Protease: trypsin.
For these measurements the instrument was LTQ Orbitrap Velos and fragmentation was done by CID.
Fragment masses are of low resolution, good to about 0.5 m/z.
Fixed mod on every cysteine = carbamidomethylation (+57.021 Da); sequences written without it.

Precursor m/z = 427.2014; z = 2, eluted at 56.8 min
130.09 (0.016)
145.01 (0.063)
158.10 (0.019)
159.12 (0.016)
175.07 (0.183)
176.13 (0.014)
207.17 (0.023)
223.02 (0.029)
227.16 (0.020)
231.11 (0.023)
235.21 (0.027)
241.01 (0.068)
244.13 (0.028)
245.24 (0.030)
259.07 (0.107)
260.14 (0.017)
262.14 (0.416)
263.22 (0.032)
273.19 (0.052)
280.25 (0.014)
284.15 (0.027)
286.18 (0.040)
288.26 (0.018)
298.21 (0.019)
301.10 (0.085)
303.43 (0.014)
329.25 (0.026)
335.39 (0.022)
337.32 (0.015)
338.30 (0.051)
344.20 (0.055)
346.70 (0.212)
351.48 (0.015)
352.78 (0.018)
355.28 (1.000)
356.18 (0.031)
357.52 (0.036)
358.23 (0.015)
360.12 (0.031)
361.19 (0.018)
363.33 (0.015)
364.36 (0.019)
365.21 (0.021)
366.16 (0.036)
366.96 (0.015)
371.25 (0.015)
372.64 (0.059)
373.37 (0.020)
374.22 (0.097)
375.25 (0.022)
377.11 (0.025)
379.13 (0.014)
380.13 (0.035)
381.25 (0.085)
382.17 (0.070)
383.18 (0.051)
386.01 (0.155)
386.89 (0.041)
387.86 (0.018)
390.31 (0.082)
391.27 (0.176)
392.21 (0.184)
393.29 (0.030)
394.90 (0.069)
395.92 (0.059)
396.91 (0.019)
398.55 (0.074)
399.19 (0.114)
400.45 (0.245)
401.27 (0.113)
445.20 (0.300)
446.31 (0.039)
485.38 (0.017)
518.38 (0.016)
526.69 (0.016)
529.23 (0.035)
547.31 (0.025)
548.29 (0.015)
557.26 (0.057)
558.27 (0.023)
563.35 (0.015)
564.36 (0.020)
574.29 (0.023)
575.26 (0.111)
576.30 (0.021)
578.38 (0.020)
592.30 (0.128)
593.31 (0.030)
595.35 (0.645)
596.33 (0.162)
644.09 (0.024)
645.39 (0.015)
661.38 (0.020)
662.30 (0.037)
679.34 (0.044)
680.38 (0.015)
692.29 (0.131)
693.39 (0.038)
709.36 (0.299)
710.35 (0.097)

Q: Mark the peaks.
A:
- b(2), 145.01
- y(1), 175.07
- a(3), 231.11
- b(3)-H2O, 241.01
- y(2)-H2O, 244.13
- b(3), 259.07
- y(2), 262.14
- y(5) 2+, 355.28
- y(3)-H2O, 391.27
- y(3)-NH3, 392.21
- y(3)-NH3 isotope, 393.29
- b(4), 445.20
- b(4) isotope, 446.31
- b(5)-H2O, 574.29
- b(5)-NH3, 575.26
- b(5)-NH3 isotope, 576.30
- b(5), 592.30
- b(5) isotope, 593.31
- y(4), 595.35
- y(4) isotope, 596.33
- b(6)-H2O, 661.38
- b(6)-NH3, 662.30
- b(6), 679.34
- b(6) isotope, 680.38
- y(5)-NH3, 692.29
- y(5)-NH3 isotope, 693.39
- y(5), 709.36
- y(5) isotope, 710.35

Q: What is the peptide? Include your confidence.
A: {"GSNWFSR": "secure, 98%"}